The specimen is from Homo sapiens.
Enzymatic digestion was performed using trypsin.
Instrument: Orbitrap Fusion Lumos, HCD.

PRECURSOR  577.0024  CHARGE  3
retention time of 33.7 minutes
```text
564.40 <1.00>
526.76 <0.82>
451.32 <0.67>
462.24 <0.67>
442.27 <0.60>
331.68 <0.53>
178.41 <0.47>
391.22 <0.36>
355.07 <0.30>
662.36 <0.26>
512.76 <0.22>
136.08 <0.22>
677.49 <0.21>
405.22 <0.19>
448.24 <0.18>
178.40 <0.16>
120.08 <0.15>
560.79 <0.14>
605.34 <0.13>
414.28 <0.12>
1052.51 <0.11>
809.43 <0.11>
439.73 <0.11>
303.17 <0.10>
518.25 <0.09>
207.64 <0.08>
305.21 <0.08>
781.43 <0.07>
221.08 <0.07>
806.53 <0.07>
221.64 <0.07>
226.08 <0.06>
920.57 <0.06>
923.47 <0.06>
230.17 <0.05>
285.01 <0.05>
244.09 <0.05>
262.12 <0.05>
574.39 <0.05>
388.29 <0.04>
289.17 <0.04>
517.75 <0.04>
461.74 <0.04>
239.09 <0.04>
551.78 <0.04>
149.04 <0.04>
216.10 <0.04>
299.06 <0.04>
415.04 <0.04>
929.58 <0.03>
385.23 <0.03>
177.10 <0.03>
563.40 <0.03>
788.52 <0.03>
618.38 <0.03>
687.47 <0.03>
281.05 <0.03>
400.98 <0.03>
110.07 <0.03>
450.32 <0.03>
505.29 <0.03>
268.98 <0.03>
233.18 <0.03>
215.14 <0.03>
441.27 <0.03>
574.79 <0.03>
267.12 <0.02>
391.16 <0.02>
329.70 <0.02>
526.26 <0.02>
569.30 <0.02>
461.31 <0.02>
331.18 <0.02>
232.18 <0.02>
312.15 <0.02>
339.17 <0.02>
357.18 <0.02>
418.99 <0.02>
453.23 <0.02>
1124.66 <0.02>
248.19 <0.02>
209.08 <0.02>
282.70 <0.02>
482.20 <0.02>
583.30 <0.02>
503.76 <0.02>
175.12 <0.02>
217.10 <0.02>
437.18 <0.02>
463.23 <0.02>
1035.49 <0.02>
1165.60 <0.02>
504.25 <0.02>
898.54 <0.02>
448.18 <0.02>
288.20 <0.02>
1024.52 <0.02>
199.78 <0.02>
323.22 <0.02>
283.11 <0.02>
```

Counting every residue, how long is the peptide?
9 residues long.

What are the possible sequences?
* (tmtpro)-HYGFNEILK(tmtpro) | almost certain, 99%

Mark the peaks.
564.40  y2
526.76  b6++
451.32  y1
462.24  b5++
442.27  b1
331.68  b3++
662.36  b3
136.08  imm Y
677.49  y3
405.22  b4++
120.08  imm F
605.34  b2
414.28  a1
1052.51  b6
809.43  b4
303.17  b2++
518.25  b6-NH3++
305.21  whole tag
781.43  a4
806.53  y4
221.64  b1++
226.08  internal-NE-H2O
920.57  y5
923.47  b5
244.09  internal-NE
262.12  internal-FN
517.75  b6-H2O++
216.10  internal-NE-CO
788.52  y4-H2O
110.07  imm H
574.79  b7-NH3++
391.16  internal-FNE
339.17  internal-NEI-H2O
357.18  internal-NEI
453.23  b5-H2O++
1124.66  y7
282.70  y2++
482.20  internal-YGFN
583.30  b7++
1035.49  b6-NH3
1165.60  b7
448.18  internal-GFNE
1024.52  a6

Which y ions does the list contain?
y1, y2, y3, y4, y5 and y7.